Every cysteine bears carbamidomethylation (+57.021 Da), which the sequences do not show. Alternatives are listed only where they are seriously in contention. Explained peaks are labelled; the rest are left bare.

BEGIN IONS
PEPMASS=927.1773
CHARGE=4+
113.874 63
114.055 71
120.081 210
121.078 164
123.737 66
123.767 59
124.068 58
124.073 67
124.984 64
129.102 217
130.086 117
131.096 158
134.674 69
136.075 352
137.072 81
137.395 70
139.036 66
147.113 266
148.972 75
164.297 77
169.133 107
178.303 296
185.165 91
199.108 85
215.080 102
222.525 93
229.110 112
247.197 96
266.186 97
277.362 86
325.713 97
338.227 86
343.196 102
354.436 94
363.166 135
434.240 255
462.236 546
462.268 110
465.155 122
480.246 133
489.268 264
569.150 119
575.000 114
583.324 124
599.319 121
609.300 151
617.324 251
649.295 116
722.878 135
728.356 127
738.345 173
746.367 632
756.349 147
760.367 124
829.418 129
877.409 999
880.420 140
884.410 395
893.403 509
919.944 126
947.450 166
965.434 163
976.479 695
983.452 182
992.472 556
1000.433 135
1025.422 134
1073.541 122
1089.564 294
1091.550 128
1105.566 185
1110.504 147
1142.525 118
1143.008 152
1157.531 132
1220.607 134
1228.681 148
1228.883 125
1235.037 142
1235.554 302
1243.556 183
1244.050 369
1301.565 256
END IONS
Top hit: none found
Precursor neutral mass: 3704.680 Da

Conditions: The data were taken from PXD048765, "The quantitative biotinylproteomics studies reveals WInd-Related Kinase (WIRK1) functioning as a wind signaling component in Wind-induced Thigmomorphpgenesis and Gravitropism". Sample from Arabidopsis thaliana. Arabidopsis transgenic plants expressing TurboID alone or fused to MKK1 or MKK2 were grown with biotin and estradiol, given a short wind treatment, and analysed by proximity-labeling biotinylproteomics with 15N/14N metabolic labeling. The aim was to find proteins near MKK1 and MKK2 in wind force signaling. Conditions of this sample: material: aerial parts; treatment: wind 4 m/s for 5 min; genotype: MKK1-TurboID transgenic. These spectra were measured on Orbitrap Fusion Lumos.